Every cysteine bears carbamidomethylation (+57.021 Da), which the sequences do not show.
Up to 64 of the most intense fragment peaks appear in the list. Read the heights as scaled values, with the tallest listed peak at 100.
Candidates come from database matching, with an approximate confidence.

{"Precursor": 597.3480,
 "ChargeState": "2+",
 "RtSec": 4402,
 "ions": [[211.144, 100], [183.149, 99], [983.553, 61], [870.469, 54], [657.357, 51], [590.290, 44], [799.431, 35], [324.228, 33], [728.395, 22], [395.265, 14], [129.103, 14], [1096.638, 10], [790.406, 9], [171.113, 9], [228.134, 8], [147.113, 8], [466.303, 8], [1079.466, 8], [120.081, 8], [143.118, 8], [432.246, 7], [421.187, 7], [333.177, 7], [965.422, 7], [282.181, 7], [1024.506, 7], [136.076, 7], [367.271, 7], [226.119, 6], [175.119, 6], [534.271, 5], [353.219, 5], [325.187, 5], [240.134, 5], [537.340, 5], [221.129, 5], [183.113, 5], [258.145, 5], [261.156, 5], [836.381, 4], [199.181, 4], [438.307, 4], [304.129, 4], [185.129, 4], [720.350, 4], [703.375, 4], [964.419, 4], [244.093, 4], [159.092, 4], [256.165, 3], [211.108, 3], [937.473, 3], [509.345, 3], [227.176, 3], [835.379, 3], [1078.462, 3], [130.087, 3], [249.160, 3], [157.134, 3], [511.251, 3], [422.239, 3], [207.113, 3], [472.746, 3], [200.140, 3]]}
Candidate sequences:
  PLLAAAPQVGEK, probability 0.99
PTMs: none
Monoisotopic mass: 1192.6816 Da
Mass error: -0.1 ppm
Share of listed intensity explained: 75%
Cleavages seen: 9 of 11
From protein: Coilin (COIL, P38432)
Residues: 465-476
Species: Homo sapiens
Stretches of unproven order: P7-Q8, G10-E11
What each peak is:
129.10 y1-18
130.09 y1-17
147.11 y1
157.13 int(LA-28)
183.15 a2
185.13 int(LA)
199.18 int(LL-28)
200.14 int(QV-28)
211.14 b2
226.12 int(PQ)
227.18 int(LL)
228.13 int(QV)
240.13 int(AAP)
256.17 int(LAA)
258.15 y2-18
324.23 b3
325.19 int(PQV)
333.18 y3
367.27 a4
395.27 b4
432.25 y4
438.31 a5
466.30 b5
509.35 a6
511.25 int(PQVGE)
537.34 b6
657.36 y6
728.40 y7
799.43 y8
870.47 y9
983.55 y10
1096.64 y11

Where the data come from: The analysed material came from Homo sapiens. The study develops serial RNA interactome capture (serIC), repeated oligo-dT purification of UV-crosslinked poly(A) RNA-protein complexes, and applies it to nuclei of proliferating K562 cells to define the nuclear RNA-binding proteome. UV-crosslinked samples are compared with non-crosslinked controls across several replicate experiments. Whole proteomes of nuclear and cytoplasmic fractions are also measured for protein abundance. Experimental condition: strain: K562; material: nuclear fraction; extract: total protein; method: nanoLC-MS/MS Q Exactive Plus, data-dependent. Peptide fragmentation: HCD.